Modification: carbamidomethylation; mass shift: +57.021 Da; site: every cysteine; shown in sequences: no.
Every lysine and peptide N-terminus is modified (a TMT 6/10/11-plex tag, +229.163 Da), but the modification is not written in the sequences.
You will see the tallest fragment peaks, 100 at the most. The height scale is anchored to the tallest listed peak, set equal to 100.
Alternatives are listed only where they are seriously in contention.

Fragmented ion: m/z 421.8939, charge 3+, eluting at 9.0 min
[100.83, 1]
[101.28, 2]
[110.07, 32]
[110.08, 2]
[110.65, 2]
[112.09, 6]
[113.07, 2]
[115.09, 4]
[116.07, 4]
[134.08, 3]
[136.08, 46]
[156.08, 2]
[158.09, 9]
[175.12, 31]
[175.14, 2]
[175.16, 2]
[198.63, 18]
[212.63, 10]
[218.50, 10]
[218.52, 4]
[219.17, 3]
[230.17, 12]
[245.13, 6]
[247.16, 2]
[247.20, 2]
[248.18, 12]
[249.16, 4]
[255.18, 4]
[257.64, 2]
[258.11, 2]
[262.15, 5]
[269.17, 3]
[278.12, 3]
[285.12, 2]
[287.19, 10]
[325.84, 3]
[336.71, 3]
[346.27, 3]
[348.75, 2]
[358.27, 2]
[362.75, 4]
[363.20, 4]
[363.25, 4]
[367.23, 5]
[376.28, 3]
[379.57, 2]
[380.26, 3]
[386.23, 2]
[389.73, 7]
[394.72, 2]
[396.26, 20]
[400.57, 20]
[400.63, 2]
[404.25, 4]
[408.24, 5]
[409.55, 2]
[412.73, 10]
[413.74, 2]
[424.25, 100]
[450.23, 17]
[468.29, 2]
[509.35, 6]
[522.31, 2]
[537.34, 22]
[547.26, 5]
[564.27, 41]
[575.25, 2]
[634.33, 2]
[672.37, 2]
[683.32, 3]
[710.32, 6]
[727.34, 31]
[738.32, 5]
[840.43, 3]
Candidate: GHIYNSTSR
Match confidence: 99%
Runners-up: nothing close
Chemical formula: C51[13C]4H87N16[15N]O17
Precursor error: +2.2 ppm
Bond coverage: 8 of 8
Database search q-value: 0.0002
From protein: RCR-type E3 ubiquitin transferase (Mycbp2, A0A8I6A2N3)
Observed mass: 1262.660 Da
Order not shown by the fragments: none
Annotated peaks:
y1 +R: 175.12
y2 +S: 262.15
y3 +T: 363.20
y4 +S: 450.23
y5 +N: 564.27
y6 +Y: 727.34
y7 +I: 840.43
b1 +G: 287.19
b2 +H: 424.25
b2++: 212.63
b3 +I: 537.34
b3++: 269.17
y1-NH3: 158.09
y2-NH3: 245.13
a2: 396.26
a3: 509.35
internal YN: 278.12
imm H: 110.07
imm R-NH3: 112.09
imm Y: 136.08
tag ion: 230.17

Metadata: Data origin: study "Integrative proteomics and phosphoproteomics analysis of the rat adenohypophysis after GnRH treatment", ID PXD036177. The biological material was derived from Rattus norvegicus. Sample conditions: material: adenohypophysis; multiplexed conditions: negative control and GnRH (gonadorelin) treated. The peptides come from proteins digested with trypsin. Precursors were fragmented using HCD; instrument: Q Exactive HF.